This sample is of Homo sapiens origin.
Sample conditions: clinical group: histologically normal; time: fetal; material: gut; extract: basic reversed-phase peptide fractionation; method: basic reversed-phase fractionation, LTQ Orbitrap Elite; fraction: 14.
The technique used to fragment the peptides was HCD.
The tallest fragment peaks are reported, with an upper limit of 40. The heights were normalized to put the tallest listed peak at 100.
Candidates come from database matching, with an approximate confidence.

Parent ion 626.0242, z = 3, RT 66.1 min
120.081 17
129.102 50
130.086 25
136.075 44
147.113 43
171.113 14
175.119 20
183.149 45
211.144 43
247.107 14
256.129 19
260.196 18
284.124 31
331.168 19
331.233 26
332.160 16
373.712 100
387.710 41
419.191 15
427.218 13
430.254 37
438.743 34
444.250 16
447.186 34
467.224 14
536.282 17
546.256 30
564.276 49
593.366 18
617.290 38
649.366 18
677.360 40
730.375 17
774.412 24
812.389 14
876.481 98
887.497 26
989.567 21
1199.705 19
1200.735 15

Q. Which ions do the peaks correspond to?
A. 876.481 -> y8; 129.102 -> y1-18; 564.276 -> int(PTLDH); 183.149 -> a2; 136.075 -> imm. Y; 211.144 -> b2; 147.113 -> y1; 387.710 -> b7(2+); 677.360 -> b6; 617.290 -> int(PADYVA); 447.186 -> int(PADY); 438.743 -> y8(2+); 284.124 -> int(PAD); 546.256 -> int(PADYV); 887.497 -> b8; 331.233 -> y3; 130.086 -> y1-17; 774.412 -> b7; 989.567 -> y9; 1199.705 -> y11; 649.366 -> a6; 593.366 -> y5; 260.196 -> y2; 444.250 -> b8(2+); 171.113 -> int(VA); 467.224 -> int(TLDH); 427.218 -> int(PTLD)

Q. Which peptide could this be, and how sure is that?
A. LPTLDHPIIPADYVAIK
Match confidence: near certain, 99%

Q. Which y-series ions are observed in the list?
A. y1, y2, y3, y5, y8, y9 and y11.

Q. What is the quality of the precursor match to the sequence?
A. From the calculated m/z, 626.0241, an error of +0.1 ppm follows.